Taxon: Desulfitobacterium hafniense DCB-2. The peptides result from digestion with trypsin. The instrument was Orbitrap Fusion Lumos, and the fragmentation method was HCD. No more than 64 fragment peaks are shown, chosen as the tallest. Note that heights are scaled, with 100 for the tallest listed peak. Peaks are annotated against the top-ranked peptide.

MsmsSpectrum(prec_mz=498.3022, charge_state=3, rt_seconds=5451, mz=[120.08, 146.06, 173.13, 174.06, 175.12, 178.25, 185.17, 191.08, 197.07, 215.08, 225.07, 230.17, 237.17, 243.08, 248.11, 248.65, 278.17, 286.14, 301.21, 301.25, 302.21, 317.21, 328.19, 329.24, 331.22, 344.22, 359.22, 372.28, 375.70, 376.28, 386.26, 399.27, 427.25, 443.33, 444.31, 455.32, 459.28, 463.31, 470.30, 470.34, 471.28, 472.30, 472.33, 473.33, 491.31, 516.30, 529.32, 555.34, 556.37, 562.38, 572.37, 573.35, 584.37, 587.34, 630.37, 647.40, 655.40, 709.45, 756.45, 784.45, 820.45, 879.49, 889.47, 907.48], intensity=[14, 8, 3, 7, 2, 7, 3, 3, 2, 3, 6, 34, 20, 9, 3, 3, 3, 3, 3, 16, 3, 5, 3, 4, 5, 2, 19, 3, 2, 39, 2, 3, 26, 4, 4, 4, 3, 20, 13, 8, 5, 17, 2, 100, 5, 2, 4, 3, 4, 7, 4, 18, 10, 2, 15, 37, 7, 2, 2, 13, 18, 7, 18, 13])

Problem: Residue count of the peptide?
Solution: Peptide length = 10 residues.

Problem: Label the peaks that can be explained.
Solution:
y1 376.28
y2 463.31
y3 562.38
y4 709.45
b1 317.21
b3 471.28
b4 584.37
b5 655.40
b6 784.45
a2 386.26
a4 556.37
a6 756.45
imm. F 120.08
intact tag 230.17

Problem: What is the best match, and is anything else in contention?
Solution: [+229.1629]-SPGLAEFVSK[+229.1629] (confidence 0.99)